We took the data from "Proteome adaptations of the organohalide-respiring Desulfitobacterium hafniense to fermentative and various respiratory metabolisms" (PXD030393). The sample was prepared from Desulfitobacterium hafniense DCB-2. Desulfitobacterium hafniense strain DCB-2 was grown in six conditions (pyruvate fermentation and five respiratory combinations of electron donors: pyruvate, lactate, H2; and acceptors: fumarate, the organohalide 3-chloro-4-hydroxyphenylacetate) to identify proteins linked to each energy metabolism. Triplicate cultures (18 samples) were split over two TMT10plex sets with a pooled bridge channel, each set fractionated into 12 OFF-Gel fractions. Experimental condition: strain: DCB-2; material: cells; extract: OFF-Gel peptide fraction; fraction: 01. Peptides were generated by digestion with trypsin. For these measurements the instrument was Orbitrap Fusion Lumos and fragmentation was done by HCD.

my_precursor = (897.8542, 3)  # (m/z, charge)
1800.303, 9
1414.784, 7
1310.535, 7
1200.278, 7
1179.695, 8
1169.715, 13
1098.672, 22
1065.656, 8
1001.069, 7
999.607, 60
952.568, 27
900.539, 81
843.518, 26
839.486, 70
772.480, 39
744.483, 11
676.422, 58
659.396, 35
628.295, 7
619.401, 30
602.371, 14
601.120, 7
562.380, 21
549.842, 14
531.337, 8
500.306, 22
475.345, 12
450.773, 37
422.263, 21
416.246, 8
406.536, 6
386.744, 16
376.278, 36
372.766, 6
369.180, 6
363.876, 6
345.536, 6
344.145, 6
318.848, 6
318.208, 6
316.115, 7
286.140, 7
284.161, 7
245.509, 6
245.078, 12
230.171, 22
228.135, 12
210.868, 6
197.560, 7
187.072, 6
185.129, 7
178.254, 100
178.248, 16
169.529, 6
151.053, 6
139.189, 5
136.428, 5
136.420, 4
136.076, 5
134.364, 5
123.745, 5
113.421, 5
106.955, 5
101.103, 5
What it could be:
- [TMT6plex]-STLAGIAGVVADEVNILYGGSVK[TMT6plex] (almost certain)
Mods: a TMT 6/10/11-plex tag on the N-terminus and a TMT 6/10/11-plex tag on K23; Elemental formula: C115[13C]8H205N27[15N]2O37; Theoretical neutral mass: 2690.5260 Da; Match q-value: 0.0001; Protein match: Triosephosphate isomerase (tpiA, B8FXW1); Taxon: Desulfitobacterium hafniense; Stretches of unproven order: S1-L3, D12-V14
Ion assignments: imm. Y (136.076), internal LA (185.129), internal AD (187.072), internal NI (228.135), cleaved tag (230.171), internal DE (245.078), internal VAD (286.140), internal ADE (316.115), internal DEV (344.145), y1 (376.278), y2 (475.345), b3 (531.337), y3 (562.380), b4 (602.371), y4 (619.401), b5 (659.396), y5 (676.422), a6 (744.483), b6 (772.480), y6 (839.486), b7 (843.518), b8 (900.539), y7 (952.568), b9 (999.607), y8 (1065.656), b10 (1098.672), b11 (1169.715), y9 (1179.695)